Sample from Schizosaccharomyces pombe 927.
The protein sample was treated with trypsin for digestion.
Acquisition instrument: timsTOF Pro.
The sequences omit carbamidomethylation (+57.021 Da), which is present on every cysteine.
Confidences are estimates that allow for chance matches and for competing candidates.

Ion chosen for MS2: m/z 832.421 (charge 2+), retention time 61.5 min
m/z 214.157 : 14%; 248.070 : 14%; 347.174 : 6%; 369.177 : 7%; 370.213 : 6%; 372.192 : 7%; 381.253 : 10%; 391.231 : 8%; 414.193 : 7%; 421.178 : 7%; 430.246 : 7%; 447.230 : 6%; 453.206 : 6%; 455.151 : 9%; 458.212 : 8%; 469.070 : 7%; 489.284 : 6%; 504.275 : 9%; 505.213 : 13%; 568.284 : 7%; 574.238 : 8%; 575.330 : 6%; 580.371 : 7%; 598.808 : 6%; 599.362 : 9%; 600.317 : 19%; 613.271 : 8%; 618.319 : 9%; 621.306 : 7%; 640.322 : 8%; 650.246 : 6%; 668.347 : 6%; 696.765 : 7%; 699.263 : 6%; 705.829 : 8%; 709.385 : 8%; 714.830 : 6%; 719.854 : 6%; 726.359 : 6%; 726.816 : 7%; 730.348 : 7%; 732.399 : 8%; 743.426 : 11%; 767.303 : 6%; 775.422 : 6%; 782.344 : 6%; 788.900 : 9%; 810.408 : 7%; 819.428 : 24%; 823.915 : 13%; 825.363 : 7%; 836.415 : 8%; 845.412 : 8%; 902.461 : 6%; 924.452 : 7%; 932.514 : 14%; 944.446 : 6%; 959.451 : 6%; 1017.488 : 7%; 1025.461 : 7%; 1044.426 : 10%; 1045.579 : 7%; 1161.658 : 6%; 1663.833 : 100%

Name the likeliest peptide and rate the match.
1) SCKENLISLDSEIR - high, 99%

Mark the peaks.
248.070 b2
458.212 b8-NH3++
504.275 y4
505.213 b4
732.399 y6
788.900 y13++
819.428 y7
823.915 precursor-NH3++
845.412 b7
932.514 y8
1045.579 y9
1663.833 precursor

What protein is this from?
Probable nucleoporin C890.06 (SPAC890.06, Q9URX8), residues 1299 to 1312.

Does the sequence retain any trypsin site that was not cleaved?
The number of missed sites is 1: after K3.

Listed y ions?
y4, y6, y7, y8, y9 and y13.

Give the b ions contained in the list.
b2, b4 and b7.